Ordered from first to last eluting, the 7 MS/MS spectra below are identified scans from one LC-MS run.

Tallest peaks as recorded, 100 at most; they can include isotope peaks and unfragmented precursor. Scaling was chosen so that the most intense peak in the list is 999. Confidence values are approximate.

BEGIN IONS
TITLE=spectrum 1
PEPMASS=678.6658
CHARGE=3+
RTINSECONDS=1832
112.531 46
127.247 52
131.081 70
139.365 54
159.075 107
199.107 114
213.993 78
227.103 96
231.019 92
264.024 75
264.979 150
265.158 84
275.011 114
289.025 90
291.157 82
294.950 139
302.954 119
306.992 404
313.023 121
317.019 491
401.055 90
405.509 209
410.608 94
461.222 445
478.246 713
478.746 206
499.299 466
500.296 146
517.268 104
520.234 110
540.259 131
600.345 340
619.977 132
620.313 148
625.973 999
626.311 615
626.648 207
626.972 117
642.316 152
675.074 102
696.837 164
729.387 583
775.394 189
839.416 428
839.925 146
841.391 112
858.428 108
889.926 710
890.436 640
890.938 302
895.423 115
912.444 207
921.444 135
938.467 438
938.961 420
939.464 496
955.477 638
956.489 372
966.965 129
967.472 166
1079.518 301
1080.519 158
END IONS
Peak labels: 499.299 is y4, 600.345 is y5 +T, 729.387 is y6 +E, 858.428 is y7 +E, 955.477 is y8 +P, 478.246 is y8(2+), 696.837 is y12(2+), 839.416 is y14(2+) +ER, 889.926 is y15(2+) +T, 938.467 is y16(2+) +P, 625.973 is y16(3+), 966.965 is y17(2+) +G, 159.075 is b2 +TG, 642.316 is b6, 1079.518 is b10, 540.259 is b10(2+), 841.391 is y7-NH3, 921.444 is b17-H2O(2+), 131.081 is a2, 199.107 is internal-PT, 227.103 is internal-EP, 478.746 is y8(2+)+i, 626.311 is y16(3+)+i, 626.648 is y16(3+)+2i, 839.925 is y14(2+)+i, 938.961 is y16(2+)+i, 939.464 is y16(2+)+2i, 967.472 is y17(2+)+i, 1080.519 is b10+i
Likeliest peptide: TGPTERPPNEPEETPVQR (confidence 99%)
Monoisotopic mass: 2032.9814 Da
Mass error: -2.9 ppm
Backbone bonds with an ion: 10 of 17

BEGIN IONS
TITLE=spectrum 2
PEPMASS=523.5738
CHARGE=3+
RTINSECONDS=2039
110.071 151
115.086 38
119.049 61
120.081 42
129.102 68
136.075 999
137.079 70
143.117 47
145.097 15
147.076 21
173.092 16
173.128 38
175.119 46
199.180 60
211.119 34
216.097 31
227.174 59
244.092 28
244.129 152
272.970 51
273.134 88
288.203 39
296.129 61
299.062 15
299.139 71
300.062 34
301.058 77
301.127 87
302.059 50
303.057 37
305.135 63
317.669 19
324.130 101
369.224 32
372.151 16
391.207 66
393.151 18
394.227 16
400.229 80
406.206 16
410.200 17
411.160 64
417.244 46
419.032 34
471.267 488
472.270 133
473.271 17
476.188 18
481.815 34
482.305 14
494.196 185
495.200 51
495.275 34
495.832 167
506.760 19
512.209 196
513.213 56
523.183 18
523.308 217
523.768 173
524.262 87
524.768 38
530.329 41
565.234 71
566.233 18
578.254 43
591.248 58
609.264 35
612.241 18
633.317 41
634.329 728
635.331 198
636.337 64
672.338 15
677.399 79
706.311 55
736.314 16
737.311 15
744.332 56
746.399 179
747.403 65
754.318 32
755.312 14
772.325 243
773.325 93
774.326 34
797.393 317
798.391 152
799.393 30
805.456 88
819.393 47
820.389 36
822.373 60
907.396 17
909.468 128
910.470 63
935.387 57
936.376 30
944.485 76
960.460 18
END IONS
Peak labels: 147.076 is y1 +Q, 244.129 is y2 +P, 400.229 is y3 +R, 471.267 is y4 +A, 634.329 is y5 +Y, 317.669 is y5(2+), 797.393 is y6 +Y, 960.460 is y7 +Y, 324.130 is b3 +DAH, 411.160 is b4 +S, 512.209 is b5 +T, 609.264 is b6 +P, 305.135 is b6(2+), 772.325 is b7 +Y, 935.387 is b8 +Y, 393.151 is b4-H2O, 494.196 is b5-H2O, 591.248 is b6-H2O, 754.318 is b7-H2O, 744.332 is a7, 907.396 is a8, 391.207 is internal-YAR, 110.071 is immonium H, 136.075 is immonium Y, 137.079 is immonium Y+i, 472.270 is y4+i, 473.271 is y4+2i, 495.200 is b5-H2O+i, 513.213 is b5+i, 635.331 is y5+i, 636.337 is y5+2i, 773.325 is b7+i, 774.326 is b7+2i, 798.391 is y6+i, 799.393 is y6+2i
Likeliest peptide: DAHSTPYYYARPQ (confidence 99%)
Monoisotopic mass: 1567.7056 Da
Mass error: -3.8 ppm
Backbone bonds with an ion: 10 of 12

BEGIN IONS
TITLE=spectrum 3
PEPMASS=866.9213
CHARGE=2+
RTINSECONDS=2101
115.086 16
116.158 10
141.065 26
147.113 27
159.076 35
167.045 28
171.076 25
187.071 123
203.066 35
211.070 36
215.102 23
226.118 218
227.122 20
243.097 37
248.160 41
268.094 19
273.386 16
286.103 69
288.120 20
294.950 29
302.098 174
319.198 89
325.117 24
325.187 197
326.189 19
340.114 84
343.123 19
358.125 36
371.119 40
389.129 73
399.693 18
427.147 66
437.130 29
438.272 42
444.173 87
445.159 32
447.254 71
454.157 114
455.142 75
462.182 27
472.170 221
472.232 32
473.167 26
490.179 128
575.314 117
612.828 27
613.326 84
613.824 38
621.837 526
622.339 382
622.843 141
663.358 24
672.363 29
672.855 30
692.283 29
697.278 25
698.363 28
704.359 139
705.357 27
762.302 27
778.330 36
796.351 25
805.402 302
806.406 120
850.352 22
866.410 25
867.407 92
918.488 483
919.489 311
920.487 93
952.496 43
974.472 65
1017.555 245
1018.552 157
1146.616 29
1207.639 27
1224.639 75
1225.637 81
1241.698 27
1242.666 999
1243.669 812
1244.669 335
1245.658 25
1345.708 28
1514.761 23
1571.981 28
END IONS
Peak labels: 147.113 is y1 +K, 248.160 is y2 +T, 319.198 is y3 +A, 447.254 is y4 +Q, 575.314 is y5 +Q, 704.359 is y6 +E, 805.402 is y7 +T, 918.488 is y8 +L, 1017.555 is y9 +V, 1242.666 is y11 +PQ, 621.837 is y11(2+), 672.363 is y12(2+) +T, 187.071 is b2 +GE, 302.098 is b3 +D, 389.129 is b4 +S, 490.179 is b5 +T, 1225.637 is y11-NH3, 612.828 is y11-H2O(2+), 613.326 is y11-NH3(2+), 663.358 is y12-H2O(2+), 371.119 is b4-H2O, 472.170 is b5-H2O, 697.278 is b7-H2O, 796.351 is b8-H2O, 159.076 is a2, 462.182 is a5, 203.066 is internal-DS, 226.118 is internal-PQ, 325.187 is internal-PQV, 438.272 is internal-PQVL, 227.122 is internal-PQ+i, 326.189 is internal-PQV+i, 613.824 is y11-NH3(2+)+i, 622.339 is y11(2+)+i, 622.843 is y11(2+)+2i, 705.357 is y6+i, 806.406 is y7+i, 919.489 is y8+i, 920.487 is y8+2i, 1018.552 is y9+i, 1243.669 is y11+i, 1244.669 is y11+2i
Likeliest peptide: GEDSTPQVLTEQQATK with an M+1 precursor (confidence 90%)
Monoisotopic mass: 1730.8323 Da
Backbone bonds with an ion: 13 of 15

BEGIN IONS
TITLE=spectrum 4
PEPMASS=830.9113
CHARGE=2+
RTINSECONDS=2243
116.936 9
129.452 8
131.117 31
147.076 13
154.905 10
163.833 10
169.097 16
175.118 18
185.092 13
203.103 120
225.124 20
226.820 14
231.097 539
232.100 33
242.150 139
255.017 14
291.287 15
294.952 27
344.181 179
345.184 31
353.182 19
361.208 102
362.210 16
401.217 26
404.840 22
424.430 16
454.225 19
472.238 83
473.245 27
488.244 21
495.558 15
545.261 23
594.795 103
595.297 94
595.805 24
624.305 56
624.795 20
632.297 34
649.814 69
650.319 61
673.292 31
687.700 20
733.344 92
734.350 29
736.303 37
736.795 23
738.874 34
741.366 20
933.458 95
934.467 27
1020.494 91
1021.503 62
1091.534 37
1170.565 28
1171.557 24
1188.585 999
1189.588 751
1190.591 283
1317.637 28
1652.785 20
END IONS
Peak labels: 175.118 is y1 +R, 401.217 is y3 +PE, 488.244 is y4 +S, 545.261 is y5 +G, 632.297 is y6 +S, 733.344 is y7 +T, 933.458 is y9 +SL, 1020.494 is y10 +S, 1091.534 is y11 +A, 1188.585 is y12 +P, 594.795 is y12(2+), 231.097 is b2 +TE, 344.181 is b3 +L, 472.238 is b4 +Q, 1170.565 is y12-H2O, 649.814 is y13-H2O(2+), 454.225 is b4-H2O, 203.103 is a2, 169.097 is internal-PA, 185.092 is internal-SP, 242.150 is internal-LQ, 232.100 is b2+i, 345.184 is b3+i, 473.245 is b4+i, 595.297 is y12(2+)+i, 650.319 is y13-H2O(2+)+i, 734.350 is y7+i, 934.467 is y9+i, 1021.503 is y10+i, 1189.588 is y12+i, 1190.591 is y12+2i
Likeliest peptide: TELQPASSLTSGSPER with an M+1 precursor (confidence 90%)
Monoisotopic mass: 1658.8111 Da
Backbone bonds with an ion: 12 of 15

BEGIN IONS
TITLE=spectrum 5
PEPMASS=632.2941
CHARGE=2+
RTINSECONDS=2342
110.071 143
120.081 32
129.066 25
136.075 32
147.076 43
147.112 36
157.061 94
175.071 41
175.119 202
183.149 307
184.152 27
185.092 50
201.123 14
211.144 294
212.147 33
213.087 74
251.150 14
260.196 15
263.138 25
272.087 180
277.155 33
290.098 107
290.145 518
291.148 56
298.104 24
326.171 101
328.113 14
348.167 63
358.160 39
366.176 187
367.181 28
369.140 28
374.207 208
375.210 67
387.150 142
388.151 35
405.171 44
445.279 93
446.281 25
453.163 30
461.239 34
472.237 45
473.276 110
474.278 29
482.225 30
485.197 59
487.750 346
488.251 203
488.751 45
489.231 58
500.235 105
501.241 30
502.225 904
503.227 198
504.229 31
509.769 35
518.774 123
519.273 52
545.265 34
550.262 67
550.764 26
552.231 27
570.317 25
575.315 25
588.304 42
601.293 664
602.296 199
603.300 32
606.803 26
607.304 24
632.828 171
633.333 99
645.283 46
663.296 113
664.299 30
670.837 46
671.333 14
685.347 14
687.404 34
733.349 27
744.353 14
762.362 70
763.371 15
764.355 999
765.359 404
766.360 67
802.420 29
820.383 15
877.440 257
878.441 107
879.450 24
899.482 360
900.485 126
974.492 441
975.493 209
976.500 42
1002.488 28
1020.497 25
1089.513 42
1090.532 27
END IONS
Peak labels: 175.119 is y1 +R, 290.145 is y2 +D, 405.171 is y3 +D, 502.225 is y4 +P, 601.293 is y5 +V, 764.355 is y6 +Y, 877.440 is y7 +L, 974.492 is y8 +P, 487.750 is y8(2+), 1089.513 is y9 +D, 545.265 is y9(2+), 175.071 is b2 +SS, 290.098 is b3 +D, 387.150 is b4 +P, 500.235 is b5 +L, 663.296 is b6 +Y, 762.362 is b7 +V, 485.197 is y4-NH3, 157.061 is b2-H2O, 272.087 is b3-H2O, 369.140 is b4-H2O, 482.225 is b5-H2O, 645.283 is b6-H2O, 744.353 is b7-H2O, 147.076 is a2, 472.237 is a5, 183.149 is internal-PL-CO, 185.092 is internal-DP-CO, 211.144 is internal-PL, 213.087 is internal-DP, 263.138 is internal-YV, 277.155 is internal-LY, 326.171 is internal-DPL, 328.113 is internal-PDD, 374.207 is internal-PLY, 473.276 is internal-PLYV, 489.231 is internal-DPLY, 136.075 is immonium Y, 184.152 is internal-PL-CO+i, 212.147 is internal-PL+i, 291.148 is y2+i, 375.210 is internal-PLY+i, 388.151 is b4+i, 474.278 is internal-PLYV+i, 488.251 is y8(2+)+i, 488.751 is y8(2+)+2i, 501.241 is b5+i, 503.227 is y4+i, 504.229 is y4+2i, 602.296 is y5+i, 603.300 is y5+2i, 664.299 is b6+i, 763.371 is b7+i, 765.359 is y6+i, 766.360 is y6+2i, 878.441 is y7+i, 879.450 is y7+2i, 975.493 is y8+i, 976.500 is y8+2i
Likeliest peptide: SSDPLYVPDDR (confidence 99%)
Monoisotopic mass: 1262.5779 Da
Mass error: -3.4 ppm
Backbone bonds with an ion: 9 of 10

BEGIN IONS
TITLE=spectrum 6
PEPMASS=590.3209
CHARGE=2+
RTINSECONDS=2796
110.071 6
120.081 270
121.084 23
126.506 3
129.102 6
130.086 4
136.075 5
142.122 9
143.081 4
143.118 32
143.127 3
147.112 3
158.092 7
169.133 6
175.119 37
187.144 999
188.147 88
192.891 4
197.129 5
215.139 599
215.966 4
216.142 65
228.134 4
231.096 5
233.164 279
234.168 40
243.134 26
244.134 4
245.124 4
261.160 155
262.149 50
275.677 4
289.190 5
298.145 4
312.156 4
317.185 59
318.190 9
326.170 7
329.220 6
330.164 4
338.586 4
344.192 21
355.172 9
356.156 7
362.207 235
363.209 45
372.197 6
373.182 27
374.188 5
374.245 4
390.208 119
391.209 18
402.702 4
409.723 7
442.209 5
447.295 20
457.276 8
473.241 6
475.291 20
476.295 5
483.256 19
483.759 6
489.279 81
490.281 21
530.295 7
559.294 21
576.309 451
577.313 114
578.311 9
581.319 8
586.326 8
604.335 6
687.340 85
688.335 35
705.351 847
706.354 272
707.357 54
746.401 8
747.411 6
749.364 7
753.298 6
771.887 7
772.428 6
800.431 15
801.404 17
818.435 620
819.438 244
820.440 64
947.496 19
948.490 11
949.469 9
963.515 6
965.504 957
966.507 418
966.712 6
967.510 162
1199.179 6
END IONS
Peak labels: 175.119 is y1 +R, 262.149 is y2 +S, 390.208 is y3 +Q, 489.279 is y4 +V, 576.309 is y5 +S, 705.351 is y6 +E, 818.435 is y7 +L, 409.723 is y7(2+), 965.504 is y8 +F, 483.256 is y8(2+), 215.139 is b2 +TL, 362.207 is b3 +F, 475.291 is b4 +L, 604.335 is b5 +E, 158.092 is y1-NH3, 245.124 is y2-NH3, 372.197 is y3-H2O, 373.182 is y3-NH3, 687.340 is y6-H2O, 800.431 is y7-H2O, 801.404 is y7-NH3, 947.496 is y8-H2O, 197.129 is b2-H2O, 457.276 is b4-H2O, 586.326 is b5-H2O, 772.428 is b7-H2O, 187.144 is a2, 447.295 is a4, 581.319 is parent-H2O(2+), 228.134 is internal-VQ, 233.164 is internal-LF-CO, 243.134 is internal-LE, 261.160 is internal-LF, 312.156 is internal-LES-H2O, 330.164 is internal-LES, 374.245 is internal-LFL, 120.081 is immonium F, 121.084 is immonium F+i, 188.147 is a2+i, 216.142 is b2+i, 234.168 is internal-LF-CO+i, 363.209 is b3+i, 374.188 is y3-NH3+i, 391.209 is y3+i, 476.295 is b4+i, 483.759 is y8(2+)+i, 490.281 is y4+i, 577.313 is y5+i, 578.311 is y5+2i, 706.354 is y6+i, 707.357 is y6+2i, 819.438 is y7+i, 820.440 is y7+2i, 966.507 is y8+i, 967.510 is y8+2i
Likeliest peptide: TLFLESVQSR (confidence 99%)
Monoisotopic mass: 1178.6295 Da
Mass error: -1.9 ppm
Backbone bonds with an ion: 8 of 9

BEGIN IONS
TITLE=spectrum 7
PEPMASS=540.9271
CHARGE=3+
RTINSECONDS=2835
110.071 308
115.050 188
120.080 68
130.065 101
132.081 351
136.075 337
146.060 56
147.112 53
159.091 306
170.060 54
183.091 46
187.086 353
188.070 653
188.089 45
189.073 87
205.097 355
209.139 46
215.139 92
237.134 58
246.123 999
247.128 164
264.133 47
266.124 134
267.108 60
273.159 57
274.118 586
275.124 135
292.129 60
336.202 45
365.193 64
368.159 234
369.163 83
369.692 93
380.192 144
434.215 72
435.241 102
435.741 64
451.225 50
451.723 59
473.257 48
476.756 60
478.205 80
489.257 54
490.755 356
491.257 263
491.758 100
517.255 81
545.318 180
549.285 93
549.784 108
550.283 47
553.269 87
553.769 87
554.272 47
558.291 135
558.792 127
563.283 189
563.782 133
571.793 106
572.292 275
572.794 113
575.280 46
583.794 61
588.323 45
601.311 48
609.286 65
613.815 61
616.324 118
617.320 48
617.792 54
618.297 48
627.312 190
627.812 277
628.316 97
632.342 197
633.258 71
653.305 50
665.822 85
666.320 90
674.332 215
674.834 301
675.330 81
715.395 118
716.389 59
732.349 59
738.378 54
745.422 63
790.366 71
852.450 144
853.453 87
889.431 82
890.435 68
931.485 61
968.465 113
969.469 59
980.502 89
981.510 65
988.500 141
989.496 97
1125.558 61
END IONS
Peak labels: 205.097 is y1 +W, 368.159 is y2 +Y, 732.349 is y5 +VHQ, 968.465 is y7 +HV, 553.269 is y8(2+) +H, 617.792 is y9(2+) +E, 674.332 is y10(2+) +L, 274.118 is b2 +SW, 653.305 is b5 +LEH, 790.366 is b6 +H, 889.431 is b7 +V, 988.500 is b8 +V, 1125.558 is b9 +H, 563.283 is b9(2+), 627.312 is b10(2+) +Q, 187.086 is y1-H2O, 478.205 is y3-H2O, 665.822 is y10-NH3(2+), 246.123 is a2, 336.202 is internal-HVV, 365.193 is internal-VHQ, 380.192 is internal-LEH, 517.255 is internal-LEHH, 110.071 is immonium H, 136.075 is immonium Y, 159.091 is immonium W, 188.089 is y1-H2O+i, 247.128 is a2+i, 275.124 is b2+i, 369.163 is y2+i, 553.769 is y8(2+)+i, 554.272 is y8(2+)+2i, 563.782 is b9(2+)+i, 618.297 is y9(2+)+i, 627.812 is b10(2+)+i, 628.316 is b10(2+)+2i, 666.320 is y10-NH3(2+)+i, 674.834 is y10(2+)+i, 675.330 is y10(2+)+2i, 890.435 is b7+i, 969.469 is y7+i, 989.496 is b8+i
Likeliest peptide: SWLEHHVVHQYW (confidence 99%)
Monoisotopic mass: 1619.7633 Da
Mass error: -2.4 ppm
Backbone bonds with an ion: 10 of 11

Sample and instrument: Sample from Homo sapiens. Fragmentation type: HCD.